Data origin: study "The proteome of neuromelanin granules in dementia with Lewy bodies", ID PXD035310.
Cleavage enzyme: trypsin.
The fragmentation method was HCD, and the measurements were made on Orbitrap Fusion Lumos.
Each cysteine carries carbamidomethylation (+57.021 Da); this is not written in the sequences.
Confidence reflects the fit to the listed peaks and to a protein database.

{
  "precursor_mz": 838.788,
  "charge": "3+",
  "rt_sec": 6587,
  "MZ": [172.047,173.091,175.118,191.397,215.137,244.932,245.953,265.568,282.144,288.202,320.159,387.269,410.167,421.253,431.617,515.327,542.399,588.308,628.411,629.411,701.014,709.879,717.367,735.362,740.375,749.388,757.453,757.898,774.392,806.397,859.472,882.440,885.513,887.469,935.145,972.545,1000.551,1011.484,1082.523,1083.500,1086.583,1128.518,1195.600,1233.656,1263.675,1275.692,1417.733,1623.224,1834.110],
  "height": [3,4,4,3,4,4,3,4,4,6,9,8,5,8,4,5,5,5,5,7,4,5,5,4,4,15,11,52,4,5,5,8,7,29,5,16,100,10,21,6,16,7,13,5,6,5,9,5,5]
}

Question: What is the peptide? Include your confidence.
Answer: (-17.03)-QQLNIHGLLPPSFNSQEIQVLR
Chance of being right: 0.99
Alternative assignments: -

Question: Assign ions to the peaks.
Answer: y1+ at 175.118, int PPS at 282.144, y2+ at 288.202, y3+ at 387.269, int IHGL at 421.253, y4+ at 515.327, y5+ at 628.411, b6+ at 717.367, y13-NH3++ at 749.388, y6+ at 757.453, y13++ at 757.898, b7+ at 774.392, a8+ at 859.472, y7+ at 885.513, b8+ at 887.469, y8+ at 972.545, b9+ at 1000.551, y9+ at 1086.583, y10+ at 1233.656, b12-H2O+ at 1263.675, y12+ at 1417.733

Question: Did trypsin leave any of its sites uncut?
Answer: None.